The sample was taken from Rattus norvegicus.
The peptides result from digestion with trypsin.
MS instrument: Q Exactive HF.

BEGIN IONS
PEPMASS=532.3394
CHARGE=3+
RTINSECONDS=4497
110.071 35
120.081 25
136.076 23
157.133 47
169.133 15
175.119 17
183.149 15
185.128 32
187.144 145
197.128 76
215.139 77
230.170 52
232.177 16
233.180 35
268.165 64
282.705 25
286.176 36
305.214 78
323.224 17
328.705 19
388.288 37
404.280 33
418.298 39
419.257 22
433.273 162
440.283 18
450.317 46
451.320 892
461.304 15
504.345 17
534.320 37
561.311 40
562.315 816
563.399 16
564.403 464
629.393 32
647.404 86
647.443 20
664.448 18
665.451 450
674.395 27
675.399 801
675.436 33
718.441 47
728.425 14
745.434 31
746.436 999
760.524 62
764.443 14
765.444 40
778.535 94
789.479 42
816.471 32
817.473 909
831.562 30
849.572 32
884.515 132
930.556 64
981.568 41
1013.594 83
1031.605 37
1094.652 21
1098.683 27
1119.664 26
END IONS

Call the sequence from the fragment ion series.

Precursor (3+) at m/z 532.3394: neutral mass 1593.996 Da.

Series: y; read from: C-terminus; start: water plus a proton (19.018):
y1 451.320: +432.302 = K(+304.21)
y2 564.403: +113.083 = L/I
y3 665.451: +101.048 = T
y4 778.535: +113.084 = L/I
y5 849.572: +71.037 = A
Last y ion to MH+: 745.43 = unidentified residues

The b ladder begins at 1.007 (a proton) and is read from the N-terminus:
b1 433.273: +432.266 = Q with the terminal +304.21
b2 562.315: +129.042 = E
b3 675.399: +113.084 = L/I
b4 746.436: +71.037 = A
b5 817.473: +71.037 = A
b6 930.556: +113.083 = L/I
b7 1031.605: +101.049 = T
From the final b ion to the whole peptide (MH+ minus water): 545.39 = a gap consistent with K(+304.21) + L/I

The spectrum matches [TMTpro]-QELAALTLK[TMTpro], whose calculated mass is 1593.995 Da. Telling L from I takes more than these masses.

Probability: 0.99
Fragment assignments: LA-CO internal = 157.133, LA internal = 185.128, LT-CO internal = 187.144, LT-H2O internal = 197.128, LT internal = 215.139, ALT-H2O internal = 268.165, y2(2+) = 282.705, ALT internal = 286.176, whole tag = 305.214, b1 = 433.273, y1 = 451.320, a2 = 534.320, b2 = 562.315, y2 = 564.403, a3 = 647.404, y3-H2O = 647.443, y3 = 665.451, b3 = 675.399, a4 = 718.441, b4-H2O = 728.425, b4 = 746.436, y4-H2O = 760.524, y4 = 778.535, a5 = 789.479, b5 = 817.473, y5-H2O = 831.562, y5 = 849.572, b6 = 930.556, b7-H2O = 1013.594, b7 = 1031.605